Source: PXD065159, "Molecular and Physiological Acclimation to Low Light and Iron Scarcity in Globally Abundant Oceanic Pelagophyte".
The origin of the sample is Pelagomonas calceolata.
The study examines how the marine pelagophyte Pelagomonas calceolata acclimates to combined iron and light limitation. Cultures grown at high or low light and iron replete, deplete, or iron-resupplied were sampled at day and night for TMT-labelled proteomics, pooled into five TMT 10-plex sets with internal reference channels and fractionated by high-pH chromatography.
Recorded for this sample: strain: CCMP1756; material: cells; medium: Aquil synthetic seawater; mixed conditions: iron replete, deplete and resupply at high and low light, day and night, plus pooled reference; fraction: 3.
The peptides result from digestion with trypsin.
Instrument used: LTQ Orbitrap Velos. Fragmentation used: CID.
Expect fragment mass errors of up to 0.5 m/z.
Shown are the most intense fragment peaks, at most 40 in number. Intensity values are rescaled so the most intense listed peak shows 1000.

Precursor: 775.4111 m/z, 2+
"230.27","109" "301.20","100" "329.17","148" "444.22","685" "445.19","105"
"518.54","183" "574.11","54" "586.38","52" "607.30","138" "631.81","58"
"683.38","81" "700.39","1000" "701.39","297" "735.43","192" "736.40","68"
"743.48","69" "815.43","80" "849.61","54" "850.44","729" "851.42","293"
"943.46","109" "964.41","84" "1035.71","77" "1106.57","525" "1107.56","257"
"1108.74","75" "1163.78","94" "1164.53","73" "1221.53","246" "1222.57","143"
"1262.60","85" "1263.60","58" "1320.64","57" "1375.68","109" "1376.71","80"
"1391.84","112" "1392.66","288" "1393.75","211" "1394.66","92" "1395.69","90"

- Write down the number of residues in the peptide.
  It contains 11 residues.

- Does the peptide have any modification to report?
  Yes, namely a TMT 6/10/11-plex tag on the N-terminus.

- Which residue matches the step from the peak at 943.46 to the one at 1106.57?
  Taking the difference yields 163.11, in agreement with tyrosine (Y), residue mass 163.06.

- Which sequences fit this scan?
  [TMT6plex]-VDYQDNAQVLR
Posterior probability: 0.99

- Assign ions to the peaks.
  301.20 = a1 | 329.17 = b1 | 444.22 = b2 | 445.19 = b2 iso1 | 586.38 = y5 | 607.30 = b3 | 683.38 = y6-NH3 | 700.39 = y6 | 701.39 = y6 iso1 | 735.43 = b4 | 736.40 = b4 iso1 | 815.43 = y7 | 850.44 = b5 | 851.42 = b5 iso1 | 943.46 = y8 | 964.41 = b6 | 1106.57 = y9 | 1107.56 = y9 iso1 | 1221.53 = y10 | 1222.57 = y10 iso1 | 1262.60 = b9 | 1263.60 = b9 iso1 | 1375.68 = b10 | 1376.71 = b10 iso1